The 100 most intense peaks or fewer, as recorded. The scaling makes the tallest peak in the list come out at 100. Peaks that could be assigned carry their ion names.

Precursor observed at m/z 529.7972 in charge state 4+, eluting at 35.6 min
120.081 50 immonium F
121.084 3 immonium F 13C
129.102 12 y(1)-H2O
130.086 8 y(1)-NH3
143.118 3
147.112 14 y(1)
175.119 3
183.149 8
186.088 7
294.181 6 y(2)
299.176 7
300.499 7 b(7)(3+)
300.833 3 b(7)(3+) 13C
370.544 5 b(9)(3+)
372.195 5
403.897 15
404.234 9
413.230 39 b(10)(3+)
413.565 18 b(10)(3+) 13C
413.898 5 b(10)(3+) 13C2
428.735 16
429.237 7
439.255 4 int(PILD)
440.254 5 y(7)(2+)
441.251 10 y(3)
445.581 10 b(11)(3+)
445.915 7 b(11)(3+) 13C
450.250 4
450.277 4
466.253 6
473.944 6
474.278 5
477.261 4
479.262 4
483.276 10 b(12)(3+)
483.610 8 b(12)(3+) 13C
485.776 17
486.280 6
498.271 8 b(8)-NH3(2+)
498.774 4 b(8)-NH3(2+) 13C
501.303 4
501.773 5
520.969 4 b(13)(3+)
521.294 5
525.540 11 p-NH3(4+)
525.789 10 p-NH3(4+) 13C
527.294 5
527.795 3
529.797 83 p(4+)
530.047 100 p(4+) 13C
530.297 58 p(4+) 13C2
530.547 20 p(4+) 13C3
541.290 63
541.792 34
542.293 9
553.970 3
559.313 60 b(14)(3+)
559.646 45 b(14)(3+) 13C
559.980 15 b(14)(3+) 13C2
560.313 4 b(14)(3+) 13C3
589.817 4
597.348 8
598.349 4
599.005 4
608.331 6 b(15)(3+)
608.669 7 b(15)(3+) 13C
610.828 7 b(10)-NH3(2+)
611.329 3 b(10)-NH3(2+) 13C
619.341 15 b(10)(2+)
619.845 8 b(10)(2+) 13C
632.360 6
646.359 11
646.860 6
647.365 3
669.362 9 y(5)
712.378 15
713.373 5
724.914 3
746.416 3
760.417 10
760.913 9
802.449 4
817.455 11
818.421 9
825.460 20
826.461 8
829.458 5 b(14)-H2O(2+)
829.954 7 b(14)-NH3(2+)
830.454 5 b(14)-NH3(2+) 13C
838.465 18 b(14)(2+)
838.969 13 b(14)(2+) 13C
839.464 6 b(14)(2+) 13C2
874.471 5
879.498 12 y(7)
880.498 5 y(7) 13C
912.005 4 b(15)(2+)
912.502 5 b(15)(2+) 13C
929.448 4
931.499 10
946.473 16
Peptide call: RLRSDRDLPQPILDFFK (secure)
Chemical formula: C96H154N28O26 | Theoretical neutral mass: 2115.1589 Da | Precursor mass error: +0.4 ppm | Intensity explained: 64% | Bonds covered: 9 of 16 | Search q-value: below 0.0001 | From protein: Citrate synthase (Amuc_1572, B2ULK6) | Taxon: Akkermansia muciniphila | Observed mass: 2115.160 Da

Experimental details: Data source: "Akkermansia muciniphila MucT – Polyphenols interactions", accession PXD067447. Origin (species): Akkermansia muciniphila ATCC BAA-835. Experimental condition: strain: MucT (ATCC BAA-835); material: cells; medium: basal medium; treatment: vehicle control; time: 21 h. Digestion protease: trypsin. Acquisition: HCD on Orbitrap Exploris 480.